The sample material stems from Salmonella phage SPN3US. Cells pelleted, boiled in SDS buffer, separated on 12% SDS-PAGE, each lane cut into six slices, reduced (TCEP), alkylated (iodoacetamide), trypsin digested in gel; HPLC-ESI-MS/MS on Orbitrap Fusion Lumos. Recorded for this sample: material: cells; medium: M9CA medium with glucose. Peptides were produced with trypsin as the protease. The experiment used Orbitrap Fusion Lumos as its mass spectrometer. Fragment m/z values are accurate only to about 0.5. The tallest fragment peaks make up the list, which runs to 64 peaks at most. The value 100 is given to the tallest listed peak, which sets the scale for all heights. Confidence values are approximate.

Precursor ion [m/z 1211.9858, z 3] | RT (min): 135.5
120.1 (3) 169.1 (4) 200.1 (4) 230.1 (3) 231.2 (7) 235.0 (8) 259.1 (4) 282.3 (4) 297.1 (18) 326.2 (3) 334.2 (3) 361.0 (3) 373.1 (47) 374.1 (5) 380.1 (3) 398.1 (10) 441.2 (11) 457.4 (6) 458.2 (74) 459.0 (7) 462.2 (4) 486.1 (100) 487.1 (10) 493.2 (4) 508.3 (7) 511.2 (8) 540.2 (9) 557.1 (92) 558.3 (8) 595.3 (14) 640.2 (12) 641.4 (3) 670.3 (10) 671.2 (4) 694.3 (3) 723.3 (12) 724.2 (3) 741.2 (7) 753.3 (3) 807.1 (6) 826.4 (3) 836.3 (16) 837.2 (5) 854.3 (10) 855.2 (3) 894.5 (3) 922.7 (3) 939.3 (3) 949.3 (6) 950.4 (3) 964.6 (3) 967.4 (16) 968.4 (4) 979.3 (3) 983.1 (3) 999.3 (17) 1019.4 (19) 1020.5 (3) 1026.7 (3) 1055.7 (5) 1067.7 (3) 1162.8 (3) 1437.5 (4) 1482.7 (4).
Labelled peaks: 508.3 y4+, 595.3 y5+, 694.3 y6+, 1019.4 y9+, 1437.5 y13+, 999.3 y18++, 1482.7 y27++, 259.1 b2+, 373.1 b3+, 486.1 b4+, 557.1 b5+, 670.3 b6+, 230.1 y2-H2O+, 540.2 b5-NH3+, 949.3 b9-NH3+, 458.2 a4+, 120.1 immonium F, 374.1 b3+ M+1, 487.1 b4+ M+1, 558.3 b5+ M+1, 671.2 b6+ M+1, 950.4 b9-NH3+ M+1, 1020.5 y9+ M+1
First choice: (pyro)-QFNIALPAQTLETLIPHVQVTSTEPDLVSFLTK, confident, 98%
Elemental formula: C167H265N39O51; Calculated monoisotopic mass: 3632.9342 Da; Bond coverage: 11 of 32; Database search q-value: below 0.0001